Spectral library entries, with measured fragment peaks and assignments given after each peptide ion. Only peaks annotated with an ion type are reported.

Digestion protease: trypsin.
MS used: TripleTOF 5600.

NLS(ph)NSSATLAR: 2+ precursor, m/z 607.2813
175.12 22 y1
200.14 41 a2
228.13 27 b2
229.13 19 y2-17
297.15 34 b3-98
444.73 19 y9-98^2+
460.28 43 y4
531.33 47 y5
618.35 69 y6
705.38 46 y7
819.43 100 y8
888.45 91 y9-98
986.43 65 y9
Probability correct: 0.99

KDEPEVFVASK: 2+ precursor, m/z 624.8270
120.08 24 immonium F
129.10 52 y1-18
130.08 19 y1-17
227.10 70 b2-17
234.14 33 y2
305.18 62 y3
355.16 24 b3-18
551.31 33 y5
615.83 24 precursor-18^2+
616.32 47 precursor-17^2+
698.34 43 b6
845.39 43 b7
876.50 100 y8
944.47 33 b8
1102.53 20 b10
1120.55 86 y10
Probability correct: 0.99